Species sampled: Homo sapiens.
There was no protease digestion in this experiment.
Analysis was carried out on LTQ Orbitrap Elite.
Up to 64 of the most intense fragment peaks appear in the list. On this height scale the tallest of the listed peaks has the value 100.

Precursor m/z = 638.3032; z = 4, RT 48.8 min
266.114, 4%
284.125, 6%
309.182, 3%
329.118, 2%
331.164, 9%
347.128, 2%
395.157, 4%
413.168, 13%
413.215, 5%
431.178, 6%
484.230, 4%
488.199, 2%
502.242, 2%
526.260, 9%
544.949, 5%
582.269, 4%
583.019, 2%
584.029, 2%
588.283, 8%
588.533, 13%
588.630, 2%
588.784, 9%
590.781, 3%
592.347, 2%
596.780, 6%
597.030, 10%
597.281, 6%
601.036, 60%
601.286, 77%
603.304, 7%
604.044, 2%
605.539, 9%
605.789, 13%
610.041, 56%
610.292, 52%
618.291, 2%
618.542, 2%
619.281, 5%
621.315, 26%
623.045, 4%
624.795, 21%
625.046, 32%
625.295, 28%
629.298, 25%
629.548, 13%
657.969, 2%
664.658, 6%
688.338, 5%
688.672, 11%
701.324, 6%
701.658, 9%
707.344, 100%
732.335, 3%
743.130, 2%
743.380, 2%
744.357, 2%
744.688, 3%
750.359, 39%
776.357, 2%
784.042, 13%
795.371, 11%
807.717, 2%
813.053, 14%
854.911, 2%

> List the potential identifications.
[Acetyl]-ASTEGANNMPKQVEVRMHDSHLG (very high)

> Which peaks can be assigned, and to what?
284.125: b3-H2O
413.168: b4-H2O
413.215: y4
431.178: b4
488.199: b5
526.260: y9++
544.949: y14+++
582.269: y10-NH3++
588.283: y21++++
588.533: y21++++ 13C
588.630: y15+++
588.784: y21++++ 13C2
590.781: y10++
610.041: y22++++
610.292: y22++++ 13C
629.298: b17+++
664.658: y17+++
688.338: y18+++
688.672: y18+++ 13C
707.344: y19+++
750.359: y20+++
784.042: y21+++
813.053: y22+++